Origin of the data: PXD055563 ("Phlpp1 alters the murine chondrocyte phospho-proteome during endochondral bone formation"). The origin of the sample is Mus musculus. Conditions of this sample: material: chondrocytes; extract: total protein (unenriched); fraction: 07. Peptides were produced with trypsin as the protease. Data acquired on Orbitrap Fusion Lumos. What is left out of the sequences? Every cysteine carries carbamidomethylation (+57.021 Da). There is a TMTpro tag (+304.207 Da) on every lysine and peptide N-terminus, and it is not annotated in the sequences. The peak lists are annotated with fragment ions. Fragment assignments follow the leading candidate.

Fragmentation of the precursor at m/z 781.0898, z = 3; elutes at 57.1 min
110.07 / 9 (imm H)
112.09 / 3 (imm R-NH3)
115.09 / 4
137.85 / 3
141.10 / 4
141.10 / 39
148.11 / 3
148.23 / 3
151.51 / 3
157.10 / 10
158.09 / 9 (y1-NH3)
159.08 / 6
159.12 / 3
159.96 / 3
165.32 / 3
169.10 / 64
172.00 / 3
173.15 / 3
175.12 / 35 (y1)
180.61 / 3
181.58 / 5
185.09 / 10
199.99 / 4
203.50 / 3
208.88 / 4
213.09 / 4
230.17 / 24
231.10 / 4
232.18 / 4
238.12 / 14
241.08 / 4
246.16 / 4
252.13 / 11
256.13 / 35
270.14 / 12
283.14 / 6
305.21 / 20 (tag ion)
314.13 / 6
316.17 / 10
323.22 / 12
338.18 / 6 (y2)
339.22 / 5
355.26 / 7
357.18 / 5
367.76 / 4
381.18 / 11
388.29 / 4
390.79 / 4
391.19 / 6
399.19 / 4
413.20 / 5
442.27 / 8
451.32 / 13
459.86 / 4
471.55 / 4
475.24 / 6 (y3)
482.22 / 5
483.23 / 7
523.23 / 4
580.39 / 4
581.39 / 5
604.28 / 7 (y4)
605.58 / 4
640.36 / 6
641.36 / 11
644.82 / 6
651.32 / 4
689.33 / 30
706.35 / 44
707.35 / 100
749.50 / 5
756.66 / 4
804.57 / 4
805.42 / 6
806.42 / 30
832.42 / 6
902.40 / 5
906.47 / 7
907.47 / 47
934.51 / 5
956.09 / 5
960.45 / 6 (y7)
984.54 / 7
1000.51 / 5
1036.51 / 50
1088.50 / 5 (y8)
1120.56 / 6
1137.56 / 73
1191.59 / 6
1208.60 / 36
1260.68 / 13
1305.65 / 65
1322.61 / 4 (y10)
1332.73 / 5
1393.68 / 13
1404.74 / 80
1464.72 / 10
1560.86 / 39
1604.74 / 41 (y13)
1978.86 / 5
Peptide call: KPGQSFQEQVEHYR (0.90)
PTMs: only the fixed ones; Precursor mass error: +0.2 ppm; Explained intensity: 11%; Bonds covered: 8 of 13; From protein: U2 snRNP-associated SURP motif-containing protein (U2surp, Q6NV83); Position in protein: 866-879; Organism: Mus musculus; Order taken from the database: P2-Q4, S5-F6, E8-V10